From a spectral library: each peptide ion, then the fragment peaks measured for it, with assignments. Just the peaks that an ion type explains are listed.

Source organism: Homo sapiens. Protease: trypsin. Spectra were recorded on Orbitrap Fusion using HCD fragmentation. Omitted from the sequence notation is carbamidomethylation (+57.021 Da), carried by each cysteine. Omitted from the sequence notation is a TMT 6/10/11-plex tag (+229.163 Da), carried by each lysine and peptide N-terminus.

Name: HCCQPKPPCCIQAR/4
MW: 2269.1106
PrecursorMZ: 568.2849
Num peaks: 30
101.07 57 Imm-Q
110.07 76 Imm-H
133.04 147 Imm-C(cam)
175.12 63 y1
230.17 570 whole tag
264.13 95 b2^2
344.15 205 b3^2
367.23 315 b1
374.21 92 y3
408.18 300 b4^2
423.89 306 b6^3
452.71 131 y7^2
455.32 262 internal PK
487.30 105 y4
501.24 407 y8^2
527.26 170 b2
583.38 60 internal QPK
626.82 140 b6-NH3^2
635.33 480 b6^2
647.33 211 y5
659.30 55 a3
679.86 117 y9^2
687.29 178 b3
728.39 851 y10^2
783.91 85 y11-NH3^2
807.36 166 y6
815.35 148 b4
904.41 492 y7
984.44 86 y8-NH3
1001.47 999 y8
Posterior probability: 0.99